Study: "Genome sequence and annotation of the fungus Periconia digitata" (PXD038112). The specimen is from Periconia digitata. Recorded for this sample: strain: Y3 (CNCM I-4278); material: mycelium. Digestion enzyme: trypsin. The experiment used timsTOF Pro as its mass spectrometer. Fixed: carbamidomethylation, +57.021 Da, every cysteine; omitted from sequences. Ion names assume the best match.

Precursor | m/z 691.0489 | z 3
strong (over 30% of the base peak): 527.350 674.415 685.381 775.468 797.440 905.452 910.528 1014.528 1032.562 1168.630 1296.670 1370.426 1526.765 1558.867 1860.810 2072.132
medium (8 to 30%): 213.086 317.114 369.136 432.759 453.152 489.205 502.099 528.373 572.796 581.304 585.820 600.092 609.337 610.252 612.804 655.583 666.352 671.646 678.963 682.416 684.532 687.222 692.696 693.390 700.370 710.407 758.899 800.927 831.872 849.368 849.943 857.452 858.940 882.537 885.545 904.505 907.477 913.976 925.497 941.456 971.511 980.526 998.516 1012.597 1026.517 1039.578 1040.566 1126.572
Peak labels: y5 = 527.350, y6 +F = 674.415, y7 +T = 775.468, y8 +E = 904.505, y9 +Q = 1032.562, y10++ +E = 581.304, b6 = 710.407, b7 +S = 797.440, b8 +I = 910.528, b9 +E = 1039.578, b11 +QE = 1296.670, y10-NH3++ = 572.796, y15-NH3++ = 849.943, b6-NH3 = 693.390, b13-H2O = 1526.765, a6 = 682.416, a8 = 882.537, parent-NH3+++ = 685.381
Best candidate: IELRPTSIEQETFPALVK
Confidence: fairly high, 90%
Modifications: none
Precursor error: -5.4 ppm
Explained intensity: 44%
Bond coverage: 8 of 17
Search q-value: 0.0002
Source protein: Mannose-1-phosphate guanyltransferase (PDIGIT_LOCUS3716, A0A9W4UAH5)
Position in protein: 187-204
Measured neutral mass: 2070.125 Da
Order taken from the database: I1-T6, P14-K18